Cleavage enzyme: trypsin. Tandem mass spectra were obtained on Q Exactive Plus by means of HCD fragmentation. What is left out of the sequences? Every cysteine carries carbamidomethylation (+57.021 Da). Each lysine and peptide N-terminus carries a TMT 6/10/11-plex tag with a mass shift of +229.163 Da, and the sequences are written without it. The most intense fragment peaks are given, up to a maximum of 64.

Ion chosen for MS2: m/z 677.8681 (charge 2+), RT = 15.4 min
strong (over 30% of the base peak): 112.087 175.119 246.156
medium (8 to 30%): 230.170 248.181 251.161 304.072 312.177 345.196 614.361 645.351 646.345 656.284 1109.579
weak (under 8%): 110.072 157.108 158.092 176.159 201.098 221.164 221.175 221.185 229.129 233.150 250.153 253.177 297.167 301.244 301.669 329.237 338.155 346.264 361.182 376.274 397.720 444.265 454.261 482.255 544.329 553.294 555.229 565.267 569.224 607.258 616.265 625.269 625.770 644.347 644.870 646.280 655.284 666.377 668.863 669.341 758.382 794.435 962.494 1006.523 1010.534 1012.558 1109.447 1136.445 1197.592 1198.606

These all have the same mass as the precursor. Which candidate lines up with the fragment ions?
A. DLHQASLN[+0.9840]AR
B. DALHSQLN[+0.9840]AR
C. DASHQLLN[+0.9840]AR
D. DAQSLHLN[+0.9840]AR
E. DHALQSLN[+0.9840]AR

Option E, DHALQSLN[+0.9840]AR. Matched b and y fragment ions: 8 for A, 8 for B, 6 for C, 6 for D and 11 for E.

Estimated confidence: near certain, 99%
Labelled peaks:
* 175.119 = y1+
* 246.156 = y2+
* 361.182 = y3+
* 1010.534 = y9+
* 345.196 = b1+
* 482.255 = b2+
* 553.294 = b3+
* 666.377 = b4+
* 794.435 = b5+
* 397.720 = b5++
* 1109.579 = b8+
* 157.108 = y1-H2O+
* 158.092 = y1-NH3+
* 229.129 = y2-NH3+
* 454.261 = a2+
* 668.863 = p-H2O++
* 110.072 = imm H
* 112.087 = imm R-NH3
* 230.170 = tag ion